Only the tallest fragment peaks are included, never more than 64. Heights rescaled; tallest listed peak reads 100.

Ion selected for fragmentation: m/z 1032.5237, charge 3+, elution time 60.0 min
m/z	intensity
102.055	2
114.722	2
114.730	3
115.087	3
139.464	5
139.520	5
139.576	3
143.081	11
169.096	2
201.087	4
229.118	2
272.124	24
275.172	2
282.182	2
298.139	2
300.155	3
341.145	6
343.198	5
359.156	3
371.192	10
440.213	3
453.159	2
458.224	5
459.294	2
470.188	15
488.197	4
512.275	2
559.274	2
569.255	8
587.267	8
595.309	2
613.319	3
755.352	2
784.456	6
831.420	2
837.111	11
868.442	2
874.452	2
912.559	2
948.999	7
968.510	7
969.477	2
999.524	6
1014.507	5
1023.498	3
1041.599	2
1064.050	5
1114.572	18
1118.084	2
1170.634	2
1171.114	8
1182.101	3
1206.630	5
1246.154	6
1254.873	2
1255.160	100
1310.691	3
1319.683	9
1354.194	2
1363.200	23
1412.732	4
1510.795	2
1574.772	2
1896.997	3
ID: AAEVSEPALTETPAEEATKEEKPVEAIQK
Conf.: 99%
Theoretical neutral mass: 3094.5558 Da | Error: -2.1 ppm | Backbone bonds with an ion: 17 of 28 | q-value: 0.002 | Neutral mass: 3094.549 Da | Order not fixed by the main ion series: P13-K19, P23-E25, A26-I27, Q28-K29
Peak identities: [(102.055, "imm E"), (115.087, "a2"), (143.081, "b2"), (169.096, "internal-PA"), (201.087, "internal-AE"), (229.118, "internal-EV"), (272.124, "b3"), (275.172, "y2"), (282.182, "internal-PAL"), (298.139, "internal-EPA"), (300.155, "internal-AEV"), (343.198, "a4"), (371.192, "b4"), (440.213, "b5-H2O"), (458.224, "b5"), (459.294, "y4"), (512.275, "internal-PALTE"), (559.274, "a6"), (569.255, "b6-H2O"), (587.267, "b6"), (613.319, "internal-PALTET"), (755.352, "b8"), (784.456, "y7"), (868.442, "b9"), (912.559, "y8"), (948.999, "y17^2"), (999.524, "y18^2"), (1041.599, "y9"), (1064.050, "y19^2"), (1114.572, "y20^2"), (1170.634, "y10"), (1171.114, "y21^2"), (1206.630, "y22^2"), (1246.154, "y23-H2O^2"), (1255.160, "y23^2"), (1319.683, "y24^2"), (1354.194, "y25-H2O^2"), (1363.200, "y25^2"), (1412.732, "y26^2"), (1896.997, "y17")]

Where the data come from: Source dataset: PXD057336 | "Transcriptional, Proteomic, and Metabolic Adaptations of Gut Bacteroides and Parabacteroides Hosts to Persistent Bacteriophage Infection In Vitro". The digest was prepared with trypsin. The measurements used Orbitrap Exploris 480 as the mass spectrometer and HCD for fragmentation.